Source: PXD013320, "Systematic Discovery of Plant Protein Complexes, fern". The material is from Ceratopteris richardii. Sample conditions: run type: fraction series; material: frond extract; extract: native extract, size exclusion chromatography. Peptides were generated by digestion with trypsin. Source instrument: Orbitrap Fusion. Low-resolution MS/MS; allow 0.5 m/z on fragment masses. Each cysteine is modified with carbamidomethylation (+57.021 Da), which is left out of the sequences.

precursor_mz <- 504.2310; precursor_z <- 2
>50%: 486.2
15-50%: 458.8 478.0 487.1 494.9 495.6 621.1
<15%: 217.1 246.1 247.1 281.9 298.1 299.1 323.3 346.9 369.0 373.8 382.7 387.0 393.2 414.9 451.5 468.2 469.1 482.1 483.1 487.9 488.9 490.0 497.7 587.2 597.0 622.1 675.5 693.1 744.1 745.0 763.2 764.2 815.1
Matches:
1) EDAANNFAR (confidence 90%)
Modifications: none
Chemical formula: C41H62N14O16
Error: +0.6 ppm
Matched intensity: 34%
Cleavages seen: 4 of 8
Annotated peaks: 246.1 (y2); 393.2 (y3); 621.1 (y5); 763.2 (y7); 387.0 (b4); 369.0 (b4-H2O); 483.1 (b5-H2O); 597.0 (b6-H2O); 744.1 (b7-H2O); 815.1 (b8-H2O); 217.1 (a2); 587.2 (a6); 494.9 (prec-H2O++); 622.1 (y5 iso1); 745.0 (b7-H2O iso1); 764.2 (y7 iso1)